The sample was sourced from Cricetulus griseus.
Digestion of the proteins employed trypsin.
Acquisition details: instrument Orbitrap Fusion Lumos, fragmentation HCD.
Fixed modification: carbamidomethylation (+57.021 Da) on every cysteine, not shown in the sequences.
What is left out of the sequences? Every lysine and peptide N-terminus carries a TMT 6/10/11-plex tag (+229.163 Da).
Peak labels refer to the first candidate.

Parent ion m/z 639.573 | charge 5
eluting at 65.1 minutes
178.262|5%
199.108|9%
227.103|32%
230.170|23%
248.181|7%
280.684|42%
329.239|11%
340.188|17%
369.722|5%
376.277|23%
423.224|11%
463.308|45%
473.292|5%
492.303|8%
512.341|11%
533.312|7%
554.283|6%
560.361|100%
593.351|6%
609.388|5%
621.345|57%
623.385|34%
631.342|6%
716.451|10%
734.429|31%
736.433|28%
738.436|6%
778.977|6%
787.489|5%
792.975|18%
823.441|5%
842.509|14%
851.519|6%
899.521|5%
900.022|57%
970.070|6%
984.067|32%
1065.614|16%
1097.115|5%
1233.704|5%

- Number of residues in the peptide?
  It has 24 residues.

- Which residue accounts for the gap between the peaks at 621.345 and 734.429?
  The residue mass of leucine or isoleucine (L/I) is 113.084, which matches the gap of 113.084.

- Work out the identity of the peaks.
  376.277 y1+, 463.308 y2+, 560.361 y3+, 280.684 y3++, 716.451 y5+, 787.489 y6+, 329.239 b1+, 492.303 b2+, 621.345 b3+, 734.429 b4+, 623.385 b7++, 736.433 b9++, 792.975 b10++, 842.509 b11++, 900.022 b12++, 984.067 b14++, 1097.115 b16++, 593.351 a3+, 199.108 internal PE-CO, 227.103 internal PE, 340.188 internal EIP, 512.341 internal PGK, 554.283 internal PEIVD, 738.436 internal PGKPE, 851.519 internal PGKPEI, 230.170 intact tag

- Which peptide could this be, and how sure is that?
  VYEIPGKPEIVDPAPELTAGVPSK
How sure: near certain, 99%
Other candidates: -